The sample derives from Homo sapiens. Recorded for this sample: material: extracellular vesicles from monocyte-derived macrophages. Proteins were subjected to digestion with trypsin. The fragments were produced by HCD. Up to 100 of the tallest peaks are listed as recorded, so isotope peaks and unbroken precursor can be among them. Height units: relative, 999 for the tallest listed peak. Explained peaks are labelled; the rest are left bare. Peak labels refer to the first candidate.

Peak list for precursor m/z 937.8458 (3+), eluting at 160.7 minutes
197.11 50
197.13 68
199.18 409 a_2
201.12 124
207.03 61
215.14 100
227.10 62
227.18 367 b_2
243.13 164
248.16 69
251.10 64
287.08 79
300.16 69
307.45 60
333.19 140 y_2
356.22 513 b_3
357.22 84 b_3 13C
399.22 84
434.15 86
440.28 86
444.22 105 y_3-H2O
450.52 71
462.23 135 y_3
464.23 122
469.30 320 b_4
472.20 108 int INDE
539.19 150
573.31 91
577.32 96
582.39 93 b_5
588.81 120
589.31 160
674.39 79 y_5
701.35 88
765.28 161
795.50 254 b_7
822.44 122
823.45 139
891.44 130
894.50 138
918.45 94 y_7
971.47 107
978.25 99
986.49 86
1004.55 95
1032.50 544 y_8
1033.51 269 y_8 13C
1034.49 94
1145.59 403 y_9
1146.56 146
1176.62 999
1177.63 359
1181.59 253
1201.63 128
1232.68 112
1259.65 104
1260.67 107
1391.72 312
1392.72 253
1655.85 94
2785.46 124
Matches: {"IIELLNVTELTQNALINDELVEWK picked at isotope +1": 0.90}
Modifications: none | Elemental formula: C127H208N30O41 | Theoretical neutral mass: 2809.5113 Da | Backbone bonds with an ion: 11 of 23 | Source protein: Signal transducer and activator of transcription 1-alpha/beta (STAT1, P42224) | Organism: Homo sapiens | Precursor neutral mass: 2810.516 Da (M+1 peak)